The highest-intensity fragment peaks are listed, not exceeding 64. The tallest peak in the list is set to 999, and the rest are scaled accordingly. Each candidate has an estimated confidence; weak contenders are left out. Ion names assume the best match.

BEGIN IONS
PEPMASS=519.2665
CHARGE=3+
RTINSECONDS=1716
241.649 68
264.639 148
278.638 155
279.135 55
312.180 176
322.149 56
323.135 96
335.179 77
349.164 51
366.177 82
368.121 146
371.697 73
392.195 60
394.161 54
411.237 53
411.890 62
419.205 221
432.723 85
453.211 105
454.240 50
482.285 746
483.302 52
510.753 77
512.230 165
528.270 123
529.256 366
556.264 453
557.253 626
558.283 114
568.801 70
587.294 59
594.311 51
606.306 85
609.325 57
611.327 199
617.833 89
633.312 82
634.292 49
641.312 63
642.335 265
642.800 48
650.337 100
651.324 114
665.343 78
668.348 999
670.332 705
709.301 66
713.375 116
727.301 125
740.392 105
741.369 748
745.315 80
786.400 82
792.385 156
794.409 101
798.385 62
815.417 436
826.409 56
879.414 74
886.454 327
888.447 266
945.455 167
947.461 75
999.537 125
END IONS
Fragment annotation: 312.180 (y2 +HR), 482.285 (y4 +GI), 241.649 (y4^2), 611.327 (y5 +E), 668.348 (y6 +G), 815.417 (y7 +F), 886.454 (y8 +A), 999.537 (y9 +L), 568.801 (y10^2 +H), 411.890 (y11^3 +P), 323.135 (b3 +[Gln->pyro-Glu]-QPN), 557.253 (b5 +PH), 670.332 (b6 +L), 741.369 (b7 +A), 888.447 (b8 +F), 945.455 (b9 +G), 650.337 (y6-H2O), 651.324 (y6-NH3), 798.385 (y7-NH3), 665.343 (y12-H2O^2), 529.256 (a5), 642.335 (a6), 713.375 (a7), 349.164 (internal NPH)
Proposed peptide: [Gln->pyro-Glu]-QPNPHLAFGEGIHR
Match confidence: 99%
Other contenders: nothing close
PTMs: cyclisation to pyroglutamate on the N-terminus
Elemental formula: C70H102N22O19
Calculated monoisotopic mass: 1554.7692 Da
Precursor mass error: +5.5 ppm
Share of listed intensity explained: 64%
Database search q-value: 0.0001
Protein: Cytochrome P450 (XAT740_LOCUS22292, A0A814UK61)

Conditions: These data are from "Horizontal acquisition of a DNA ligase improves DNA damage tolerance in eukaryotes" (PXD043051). The specimen is from Adineta vaga. Recorded for this sample: material: whole animal soluble protein extract. The enzyme used for digestion was trypsin. Mass spectrometer used: timsTOF Pro.